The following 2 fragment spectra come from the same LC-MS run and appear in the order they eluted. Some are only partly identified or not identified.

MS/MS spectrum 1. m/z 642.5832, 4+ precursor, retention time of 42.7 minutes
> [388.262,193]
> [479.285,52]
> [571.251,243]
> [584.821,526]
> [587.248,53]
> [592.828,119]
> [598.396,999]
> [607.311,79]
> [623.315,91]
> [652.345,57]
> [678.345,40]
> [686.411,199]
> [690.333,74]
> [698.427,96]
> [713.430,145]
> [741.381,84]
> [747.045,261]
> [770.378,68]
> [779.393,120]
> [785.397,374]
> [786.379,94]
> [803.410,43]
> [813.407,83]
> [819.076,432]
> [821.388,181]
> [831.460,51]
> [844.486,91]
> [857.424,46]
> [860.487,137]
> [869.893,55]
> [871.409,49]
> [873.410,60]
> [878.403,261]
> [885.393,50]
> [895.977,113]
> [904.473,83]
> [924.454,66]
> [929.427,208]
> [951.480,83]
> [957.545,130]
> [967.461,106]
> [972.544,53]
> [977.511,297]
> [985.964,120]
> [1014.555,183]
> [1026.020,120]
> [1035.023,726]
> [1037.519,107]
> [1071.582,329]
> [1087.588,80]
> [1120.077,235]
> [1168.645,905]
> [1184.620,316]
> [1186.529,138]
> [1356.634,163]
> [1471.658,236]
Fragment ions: no ion series assigned
Best match: not identified
Neutral mass: 2566.304 Da

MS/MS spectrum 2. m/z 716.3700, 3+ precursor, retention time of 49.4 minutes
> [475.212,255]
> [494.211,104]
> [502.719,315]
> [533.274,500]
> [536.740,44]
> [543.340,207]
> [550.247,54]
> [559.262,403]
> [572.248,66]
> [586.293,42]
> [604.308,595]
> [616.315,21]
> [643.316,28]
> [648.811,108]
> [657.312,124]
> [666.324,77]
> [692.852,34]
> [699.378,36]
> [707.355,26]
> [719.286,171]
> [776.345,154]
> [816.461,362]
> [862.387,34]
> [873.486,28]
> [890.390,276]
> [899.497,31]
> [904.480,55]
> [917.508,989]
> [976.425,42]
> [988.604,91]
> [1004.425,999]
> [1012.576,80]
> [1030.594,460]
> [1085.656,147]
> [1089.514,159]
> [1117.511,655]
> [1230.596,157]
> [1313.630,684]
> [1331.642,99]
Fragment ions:
  533.274 y5+
  604.308 y6+ +A
  816.461 y8+ +VI
  917.508 y9+ +T
  1030.594 y10+ +L
  572.248 b5+
  776.345 b7+ +FG
  890.390 b8+ +N
  1004.425 b9+ +N
  502.719 b9++
  1117.511 b10+ +L
  559.262 b10++
  1230.596 b11+ +L
  1331.642 b12+ +T
  666.324 b12++
  586.293 y6-H2O+
  699.378 y7-H2O+
  899.497 y9-H2O+
  1012.576 y10-H2O+
  550.247 b10-H2O++
  1313.630 b12-H2O+
  657.312 b12-H2O++
  707.355 b13-NH3++
  862.387 a8+
  976.425 a9+
  1089.514 a10+
Best match: HLSDPFGNNLLTVIAGTAER with a sodium ion in place of a proton (+21.982 Da); the site is not settled (0.40)
Neutral mass: 2146.088 Da

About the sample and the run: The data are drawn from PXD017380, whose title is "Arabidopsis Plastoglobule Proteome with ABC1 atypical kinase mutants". Sample organism: Arabidopsis thaliana. Thylakoids pelleted from leaf homogenate; plastoglobules released by sonication and floated on sucrose, lyophilized; SDS-PAGE, lanes cut into 7 or 9 slices, in-gel trypsin digestion; label-free nano-LC-MS/MS on Q Exactive. Conditions of this sample: strain: Col-0; time: 2.5 weeks growth; medium: soil, 16 hour photoperiod. Proteins were cut into peptides with trypsin. The measurements were made on Q Exactive.